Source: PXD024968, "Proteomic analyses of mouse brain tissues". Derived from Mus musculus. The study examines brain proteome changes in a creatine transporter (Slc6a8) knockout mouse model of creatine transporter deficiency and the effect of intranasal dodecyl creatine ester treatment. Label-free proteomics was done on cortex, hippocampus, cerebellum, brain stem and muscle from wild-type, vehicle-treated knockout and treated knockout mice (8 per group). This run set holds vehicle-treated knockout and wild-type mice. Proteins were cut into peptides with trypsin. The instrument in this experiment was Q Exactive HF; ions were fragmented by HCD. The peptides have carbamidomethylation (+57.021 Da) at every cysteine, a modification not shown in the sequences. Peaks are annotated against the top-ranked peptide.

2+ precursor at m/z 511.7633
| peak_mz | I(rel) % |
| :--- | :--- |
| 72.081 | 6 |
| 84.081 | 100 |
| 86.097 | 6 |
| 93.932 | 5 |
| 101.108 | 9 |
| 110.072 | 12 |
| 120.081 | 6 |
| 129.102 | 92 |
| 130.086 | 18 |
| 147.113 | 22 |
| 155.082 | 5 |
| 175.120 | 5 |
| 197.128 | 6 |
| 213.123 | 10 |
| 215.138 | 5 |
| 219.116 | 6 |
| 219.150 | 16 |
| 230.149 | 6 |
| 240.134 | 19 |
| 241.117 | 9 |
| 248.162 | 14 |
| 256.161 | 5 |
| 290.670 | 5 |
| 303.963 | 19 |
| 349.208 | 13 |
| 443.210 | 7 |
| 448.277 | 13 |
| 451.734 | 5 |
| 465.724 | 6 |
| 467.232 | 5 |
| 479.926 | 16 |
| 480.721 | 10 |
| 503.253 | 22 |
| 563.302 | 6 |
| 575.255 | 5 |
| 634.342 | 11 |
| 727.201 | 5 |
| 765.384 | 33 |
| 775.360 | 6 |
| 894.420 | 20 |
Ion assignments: imm K-NH3 84.08, y1-H2O+ 129.10, y7+ 765.38, parent-NH3++ 503.25, y1+ 147.11, y8+ 894.42, b2-H2O+ 240.13, y1-NH3+ 130.09, y2+ 248.16, y4+ 448.28, y3+ 349.21, y6+ 634.34, a1+ 101.11, b2-NH3+ 241.12, imm V 72.08, a2+ 230.15, y5+ 563.30, b7+ 775.36, b5+ 575.26
Putative peptide: KEMADVTTK 99%
Error: +0.6 ppm
Bonds covered: 8 of 8
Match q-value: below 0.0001
Protein: Titin (Ttn, A2ASS6)
Location: 32326-32334
Stretches of unproven order: none